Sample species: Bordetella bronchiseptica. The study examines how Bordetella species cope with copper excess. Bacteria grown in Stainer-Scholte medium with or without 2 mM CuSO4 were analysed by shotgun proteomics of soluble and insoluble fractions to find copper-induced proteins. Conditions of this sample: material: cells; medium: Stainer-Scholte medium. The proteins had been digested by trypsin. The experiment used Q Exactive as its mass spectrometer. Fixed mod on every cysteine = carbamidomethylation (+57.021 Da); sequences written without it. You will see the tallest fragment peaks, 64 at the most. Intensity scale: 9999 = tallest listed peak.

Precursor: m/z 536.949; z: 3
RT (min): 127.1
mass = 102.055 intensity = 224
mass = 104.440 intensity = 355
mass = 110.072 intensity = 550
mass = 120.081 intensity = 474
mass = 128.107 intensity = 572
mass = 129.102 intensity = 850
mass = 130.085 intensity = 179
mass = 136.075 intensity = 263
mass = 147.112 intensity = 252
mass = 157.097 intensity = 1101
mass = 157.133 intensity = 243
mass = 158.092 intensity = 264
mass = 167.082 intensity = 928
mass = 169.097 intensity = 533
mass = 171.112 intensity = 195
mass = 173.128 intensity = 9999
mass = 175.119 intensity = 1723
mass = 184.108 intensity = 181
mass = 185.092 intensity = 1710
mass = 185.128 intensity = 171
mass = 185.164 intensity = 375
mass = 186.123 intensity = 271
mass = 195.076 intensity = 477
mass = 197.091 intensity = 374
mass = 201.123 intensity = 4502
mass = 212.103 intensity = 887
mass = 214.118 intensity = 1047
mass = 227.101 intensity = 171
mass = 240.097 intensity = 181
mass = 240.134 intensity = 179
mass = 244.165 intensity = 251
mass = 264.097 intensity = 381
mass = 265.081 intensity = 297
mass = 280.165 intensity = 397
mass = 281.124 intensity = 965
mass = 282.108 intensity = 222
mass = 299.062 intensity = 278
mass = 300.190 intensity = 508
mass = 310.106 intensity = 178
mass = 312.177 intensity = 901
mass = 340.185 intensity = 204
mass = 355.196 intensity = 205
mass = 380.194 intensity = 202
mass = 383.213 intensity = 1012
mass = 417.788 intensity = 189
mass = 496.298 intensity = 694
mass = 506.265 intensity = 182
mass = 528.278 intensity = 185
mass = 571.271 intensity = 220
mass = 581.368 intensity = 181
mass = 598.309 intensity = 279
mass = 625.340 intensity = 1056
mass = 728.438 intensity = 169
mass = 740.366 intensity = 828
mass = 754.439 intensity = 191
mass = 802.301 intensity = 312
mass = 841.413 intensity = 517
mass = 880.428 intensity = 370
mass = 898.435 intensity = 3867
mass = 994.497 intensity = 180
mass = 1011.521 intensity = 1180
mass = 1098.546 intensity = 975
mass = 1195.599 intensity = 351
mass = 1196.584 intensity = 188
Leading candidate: SLVNPSIGTDELAHR
Reliability: 99%
Modifications: none
Molecular formula: C68H113N21O24
Calculated mass: 1607.8267 Da
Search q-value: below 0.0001
Source protein: Phenylalanine--tRNA ligase beta subunit (pheT, Q7WKR4)
Position in protein: 10-24
Taxon: Bordetella bronchiseptica
Measured neutral mass: 1607.825 Da
Peak assignments: y1 (175.119), y2 (312.177), y3 (383.213), y4 (496.298), y5 (625.340), y6 (740.366), y7 (841.413), y8 (898.435), y9 (1011.521), y9^2 (506.265), y10 (1098.546), y11 (1195.599), b2 (201.123), b3 (300.190), y1-NH3 (158.092), y8-H2O (880.428), y9-NH3 (994.497), a2 (173.128), internal-PS-CO (157.097), internal-LA-CO (157.133), internal-PS-H2O (167.082), internal-IG (171.112), internal-NP-CO (184.108), internal-PS (185.092), internal-LA (185.128), internal-VN-CO (186.123), internal-NP (212.103), internal-VN (214.118), internal-PSIG (355.196), internal-PSIGTD (571.271), immonium E (102.055), immonium H (110.072)